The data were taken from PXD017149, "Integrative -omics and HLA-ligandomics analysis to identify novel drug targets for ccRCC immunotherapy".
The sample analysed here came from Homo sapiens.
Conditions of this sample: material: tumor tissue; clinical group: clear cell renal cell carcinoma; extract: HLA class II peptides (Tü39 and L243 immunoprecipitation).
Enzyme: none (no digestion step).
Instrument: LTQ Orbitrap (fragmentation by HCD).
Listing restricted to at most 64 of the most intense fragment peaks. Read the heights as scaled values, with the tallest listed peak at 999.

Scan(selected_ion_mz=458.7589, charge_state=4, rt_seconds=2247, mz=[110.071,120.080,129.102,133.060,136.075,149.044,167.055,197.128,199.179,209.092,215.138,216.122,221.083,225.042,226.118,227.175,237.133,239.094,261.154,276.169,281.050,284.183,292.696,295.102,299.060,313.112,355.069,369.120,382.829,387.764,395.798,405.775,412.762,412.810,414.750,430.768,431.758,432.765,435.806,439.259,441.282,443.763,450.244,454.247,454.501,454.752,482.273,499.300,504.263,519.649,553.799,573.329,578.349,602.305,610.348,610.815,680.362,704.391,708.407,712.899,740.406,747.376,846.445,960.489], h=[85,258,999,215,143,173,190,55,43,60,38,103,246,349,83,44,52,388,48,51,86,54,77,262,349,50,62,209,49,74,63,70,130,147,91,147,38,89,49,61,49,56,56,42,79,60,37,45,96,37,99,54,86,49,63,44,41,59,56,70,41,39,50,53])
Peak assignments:
120.080 → imm(F)
133.060 → y1+
226.118 → b2-NH3+
261.154 → y2+
454.501 → parent-NH3++++
454.752 → parent-NH3++++ iso1
482.273 → b4-NH3+
499.300 → b4+
504.263 → y9++
553.799 → y10++
573.329 → y15+++
602.305 → y11-NH3++
610.815 → y11++
704.391 → b13-NH3++
708.407 → b6-H2O+
712.899 → b13++
Peptide call: NKKQINVARLDGSFKN
Certainty: very strong, 99%
PTMs: none
Formula: C79H134N26O24
Theoretical neutral mass: 1831.0064 Da
Error: +0.0 ppm
Backbone bonds with an ion: 8 of 15
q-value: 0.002
From protein: Prolow-density lipoprotein receptor-related protein 1 (LRP1, Q07954)